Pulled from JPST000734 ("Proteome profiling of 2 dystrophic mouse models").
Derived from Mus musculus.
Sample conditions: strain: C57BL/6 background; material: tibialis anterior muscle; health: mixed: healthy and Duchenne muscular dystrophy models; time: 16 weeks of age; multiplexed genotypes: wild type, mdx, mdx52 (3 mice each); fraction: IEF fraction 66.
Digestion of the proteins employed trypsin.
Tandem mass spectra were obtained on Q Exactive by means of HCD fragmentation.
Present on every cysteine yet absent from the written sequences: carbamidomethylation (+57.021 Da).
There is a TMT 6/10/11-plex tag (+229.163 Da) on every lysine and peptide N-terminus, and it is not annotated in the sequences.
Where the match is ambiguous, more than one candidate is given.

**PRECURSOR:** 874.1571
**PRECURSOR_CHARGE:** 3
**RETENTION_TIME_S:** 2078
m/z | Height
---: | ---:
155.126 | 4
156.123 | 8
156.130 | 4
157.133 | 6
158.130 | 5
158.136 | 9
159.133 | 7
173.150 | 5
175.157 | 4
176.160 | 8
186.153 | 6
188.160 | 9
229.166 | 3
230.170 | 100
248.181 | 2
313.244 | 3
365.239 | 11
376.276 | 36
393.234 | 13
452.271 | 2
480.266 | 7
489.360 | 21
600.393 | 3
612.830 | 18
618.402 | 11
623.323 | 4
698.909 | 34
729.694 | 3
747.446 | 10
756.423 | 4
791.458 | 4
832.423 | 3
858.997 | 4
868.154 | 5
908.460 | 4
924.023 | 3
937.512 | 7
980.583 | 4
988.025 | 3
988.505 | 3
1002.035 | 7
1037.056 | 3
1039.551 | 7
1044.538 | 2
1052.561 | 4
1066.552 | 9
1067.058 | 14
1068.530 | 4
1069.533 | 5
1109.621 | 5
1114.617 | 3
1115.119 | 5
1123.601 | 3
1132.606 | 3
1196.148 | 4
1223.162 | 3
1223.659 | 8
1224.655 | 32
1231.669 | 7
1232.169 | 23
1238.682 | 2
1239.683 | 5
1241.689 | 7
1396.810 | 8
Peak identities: y1 = 376.276; y2 = 489.360; y3 = 618.402; y4 = 747.446; y6 = 1039.551; y7 = 1396.810; y7^2 = 698.909; y8^2 = 756.423; y12^2 = 1114.617; b1 = 393.234; b2 = 480.266; b3 = 623.323; b4 = 980.583; b5 = 1109.621; b6 = 1224.655; b6^2 = 612.830; b7^2 = 791.458; b9^2 = 937.512; b10^2 = 1002.035; b11^2 = 1066.552; y3-18 = 600.393; a1 = 365.239; a2 = 452.271; parent-18^3 = 868.154; intact tag = 230.170; b11^2 iso1 = 1067.058; y12^2 iso1 = 1115.119
Suggested sequence: YSE[Methyl]KEDKYEEEIK (90%)
PTMs: methylation on E3
Calculated mass: 2619.4455 Da
From protein: Tropomyosin alpha-4 chain (Tpm4, Q6IRU2)
Position in protein: 178-190